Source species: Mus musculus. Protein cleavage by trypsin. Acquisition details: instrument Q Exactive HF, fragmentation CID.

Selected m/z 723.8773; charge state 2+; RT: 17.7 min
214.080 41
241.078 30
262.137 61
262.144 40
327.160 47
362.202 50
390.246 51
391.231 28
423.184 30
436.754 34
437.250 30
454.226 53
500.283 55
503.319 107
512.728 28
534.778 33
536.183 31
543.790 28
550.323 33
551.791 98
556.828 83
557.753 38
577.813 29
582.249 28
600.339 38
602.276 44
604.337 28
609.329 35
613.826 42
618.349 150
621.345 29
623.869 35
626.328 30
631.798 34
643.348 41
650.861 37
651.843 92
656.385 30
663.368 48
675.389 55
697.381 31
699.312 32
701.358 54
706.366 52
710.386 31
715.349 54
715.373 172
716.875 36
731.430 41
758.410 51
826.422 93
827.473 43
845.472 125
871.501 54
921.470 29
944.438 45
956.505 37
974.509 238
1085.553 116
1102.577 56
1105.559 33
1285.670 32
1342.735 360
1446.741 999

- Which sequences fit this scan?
  [+57.0215]-SSLQENLDLKDK
Conf.: probable

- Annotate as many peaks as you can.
  1446.741: precursor, 974.509: y8, 715.373: precursor-NH3++, 618.349: y5, 845.472: y7, 1085.553: y9-NH3, 503.319: y4, 551.791: y9++, 651.843: y11++, 262.137: y2, 1102.577: y9, 327.160: b3-H2O, 944.438: b8, 602.276: b5, 827.473: y7-H2O, 214.080: b2-H2O, 731.430: y6, 643.348: y11-NH3++, 600.339: y5-H2O, 956.505: y8-H2O, 1285.670: y11-NH3

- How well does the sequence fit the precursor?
  m/z calculated: 723.8754. Resulting error: +2.7 ppm.

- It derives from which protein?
  Supervillin (Svil, Q8K4L3), residues 983 to 994.